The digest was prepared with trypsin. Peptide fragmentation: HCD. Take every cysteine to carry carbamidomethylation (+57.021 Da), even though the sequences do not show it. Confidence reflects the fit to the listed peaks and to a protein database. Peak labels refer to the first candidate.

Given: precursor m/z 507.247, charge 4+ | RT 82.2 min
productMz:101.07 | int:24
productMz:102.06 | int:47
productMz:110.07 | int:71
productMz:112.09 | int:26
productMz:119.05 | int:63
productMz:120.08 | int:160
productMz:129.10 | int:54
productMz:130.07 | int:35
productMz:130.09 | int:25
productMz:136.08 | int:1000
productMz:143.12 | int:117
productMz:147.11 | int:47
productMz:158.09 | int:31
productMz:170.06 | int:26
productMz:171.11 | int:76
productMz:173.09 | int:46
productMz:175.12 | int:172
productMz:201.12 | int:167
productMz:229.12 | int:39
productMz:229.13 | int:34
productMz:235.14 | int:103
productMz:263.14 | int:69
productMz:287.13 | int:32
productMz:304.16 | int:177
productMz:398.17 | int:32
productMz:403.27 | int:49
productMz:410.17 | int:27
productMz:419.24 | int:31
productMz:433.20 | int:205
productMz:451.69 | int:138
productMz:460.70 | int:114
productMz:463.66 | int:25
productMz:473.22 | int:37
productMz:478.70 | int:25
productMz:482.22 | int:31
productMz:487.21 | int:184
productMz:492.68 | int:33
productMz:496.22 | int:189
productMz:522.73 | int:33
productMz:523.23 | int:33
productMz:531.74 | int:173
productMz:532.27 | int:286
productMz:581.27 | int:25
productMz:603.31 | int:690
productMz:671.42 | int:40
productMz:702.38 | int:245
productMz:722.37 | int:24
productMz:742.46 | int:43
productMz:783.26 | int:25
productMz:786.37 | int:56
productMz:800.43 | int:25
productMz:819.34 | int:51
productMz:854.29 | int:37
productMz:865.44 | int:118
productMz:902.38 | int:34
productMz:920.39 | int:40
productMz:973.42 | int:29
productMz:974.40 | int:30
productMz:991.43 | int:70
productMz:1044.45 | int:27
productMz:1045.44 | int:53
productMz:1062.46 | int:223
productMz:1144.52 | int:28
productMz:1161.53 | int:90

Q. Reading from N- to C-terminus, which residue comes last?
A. Arginine (R).

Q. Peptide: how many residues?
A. The peptide has 18 residues.

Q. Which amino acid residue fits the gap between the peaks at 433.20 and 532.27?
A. The gap amounts to 99.07; the matching residue is valine (V) at residue mass 99.07.

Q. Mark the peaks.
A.
y1 +R: 175.12
y2 +E: 304.16
y3 +E: 433.20
y4 +V: 532.27
y5 +A: 603.31
y6 +V: 702.38
y7 +Y: 865.44
b7: 819.34
b7(2+): 410.17
b8 +T: 920.39
b8(2+): 460.70
b9 +A: 991.43
b9(2+): 496.22
b10 +A: 1062.46
b10(2+): 531.74
b11 +V: 1161.53
b11(2+): 581.27
y2-NH3: 287.13
b8-H2O: 902.38
b8-H2O(2+): 451.69
b9-H2O: 973.42
b9-NH3: 974.40
b9-H2O(2+): 487.21
b10-H2O: 1044.45
b10-NH3: 1045.44
b10-H2O(2+): 522.73
b11-NH3: 1144.52
a1: 101.07
a2: 158.09
internal AV-CO: 143.12
internal AV: 171.11
internal TA: 173.09
internal VE-CO: 201.12
internal VE: 229.12
internal VY-CO: 235.14
internal VY: 263.14
Imm-E: 102.06
Imm-H: 110.07
Imm-R-NH3: 112.09
Imm-F: 120.08
Imm-Y: 136.08
b10-H2O(2+) isotope: 523.23

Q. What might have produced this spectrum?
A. QGHFYGETAAVYVAVEER
Confidence in the match: 0.99
Not ruled out: none found